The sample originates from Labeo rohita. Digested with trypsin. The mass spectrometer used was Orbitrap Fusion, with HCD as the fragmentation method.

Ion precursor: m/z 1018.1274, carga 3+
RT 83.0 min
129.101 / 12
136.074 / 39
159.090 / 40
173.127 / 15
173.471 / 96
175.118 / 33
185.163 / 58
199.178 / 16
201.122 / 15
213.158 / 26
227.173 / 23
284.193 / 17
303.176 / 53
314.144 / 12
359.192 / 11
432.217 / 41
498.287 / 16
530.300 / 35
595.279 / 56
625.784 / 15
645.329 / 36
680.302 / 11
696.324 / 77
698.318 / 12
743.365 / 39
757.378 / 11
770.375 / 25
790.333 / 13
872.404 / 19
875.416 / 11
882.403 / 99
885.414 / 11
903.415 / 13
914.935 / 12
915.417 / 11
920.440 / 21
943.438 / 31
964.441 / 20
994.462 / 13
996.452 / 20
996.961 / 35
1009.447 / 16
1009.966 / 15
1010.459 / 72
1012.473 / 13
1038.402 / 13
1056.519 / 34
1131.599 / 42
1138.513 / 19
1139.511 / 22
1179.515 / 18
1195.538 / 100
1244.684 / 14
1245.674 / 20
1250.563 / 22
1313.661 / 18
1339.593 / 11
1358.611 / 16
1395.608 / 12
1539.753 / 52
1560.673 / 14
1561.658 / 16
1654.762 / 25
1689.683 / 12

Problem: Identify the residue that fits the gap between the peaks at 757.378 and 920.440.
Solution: A difference of 163.062 is observed; it matches tyrosine (Y), residue mass 163.063.

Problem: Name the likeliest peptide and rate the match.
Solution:
1. VLWDDKYTNDLEDSYGQQWTYEQR: 99%

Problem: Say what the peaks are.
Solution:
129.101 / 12 ?
136.074 / 39 imm. Y
159.090 / 40 imm. W
173.127 / 15 ?
173.471 / 96 ?
175.118 / 33 y1
185.163 / 58 a2
199.178 / 16 ?
201.122 / 15 ?
213.158 / 26 b2
227.173 / 23 ?
284.193 / 17 ?
303.176 / 53 y2
314.144 / 12 internal GQQ
359.192 / 11 ?
432.217 / 41 y3
498.287 / 16 ?
530.300 / 35 ?
595.279 / 56 y4
625.784 / 15 b10^2
645.329 / 36 ?
680.302 / 11 ?
696.324 / 77 y5
698.318 / 12 ?
743.365 / 39 ?
757.378 / 11 b6
770.375 / 25 ?
790.333 / 13 ?
872.404 / 19 ?
875.416 / 11 ?
882.403 / 99 y6
885.414 / 11 ?
903.415 / 13 b7-NH3
914.935 / 12 ?
915.417 / 11 ?
920.440 / 21 b7
943.438 / 31 ?
964.441 / 20 ?
994.462 / 13 ?
996.452 / 20 ?
996.961 / 35 ?
1009.447 / 16 ?
1009.966 / 15 ?
1010.459 / 72 y7
1012.473 / 13 ?
1038.402 / 13 ?
1056.519 / 34 ?
1131.599 / 42 ?
1138.513 / 19 y8
1139.511 / 22 y8+i
1179.515 / 18 ?
1195.538 / 100 y9
1244.684 / 14 ?
1245.674 / 20 ?
1250.563 / 22 b10
1313.661 / 18 ?
1339.593 / 11 ?
1358.611 / 16 y10
1395.608 / 12 ?
1539.753 / 52 ?
1560.673 / 14 y12
1561.658 / 16 ?
1654.762 / 25 ?
1689.683 / 12 y13
Probably co-isolated: IIGVDPEGSILAEPDELNR/2 at m/z 1019.03, with b2 227.173, b3 284.193, b5 498.287, y6 743.365, y7 872.404, y8 943.438, y9 1056.519, y12 1313.661, y14 1539.753